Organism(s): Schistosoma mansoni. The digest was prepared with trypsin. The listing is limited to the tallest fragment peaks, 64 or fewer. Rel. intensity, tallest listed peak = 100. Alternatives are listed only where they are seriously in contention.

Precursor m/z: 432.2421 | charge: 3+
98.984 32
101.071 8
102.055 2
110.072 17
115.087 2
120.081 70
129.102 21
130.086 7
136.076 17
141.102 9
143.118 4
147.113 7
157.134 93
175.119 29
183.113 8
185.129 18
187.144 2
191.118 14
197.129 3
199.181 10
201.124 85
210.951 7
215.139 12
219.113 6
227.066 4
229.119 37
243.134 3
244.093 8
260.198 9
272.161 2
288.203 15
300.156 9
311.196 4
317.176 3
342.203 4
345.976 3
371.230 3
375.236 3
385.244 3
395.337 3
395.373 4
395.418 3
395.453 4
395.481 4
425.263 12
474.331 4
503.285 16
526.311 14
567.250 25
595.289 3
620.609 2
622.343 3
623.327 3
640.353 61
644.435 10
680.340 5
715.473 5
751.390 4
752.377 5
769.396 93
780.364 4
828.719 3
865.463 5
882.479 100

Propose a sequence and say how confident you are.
{"ALDILENTHLR": "firm, 99%"}

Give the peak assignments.
175.119 y1 +R
288.203 y2 +L
425.263 y3 +H
526.311 y4 +T
640.353 y5 +N
882.479 y7 +LE
185.129 b2 +AL
300.156 b3 +D
622.343 y5-H2O
623.327 y5-NH3
752.377 b7-NH3
157.134 a2
272.161 a3
201.124 internal-LD-CO
215.139 internal-LE-CO
229.119 internal-LD
243.134 internal-LE
244.093 internal-EN
342.203 internal-LDI
102.055 immonium E
110.072 immonium H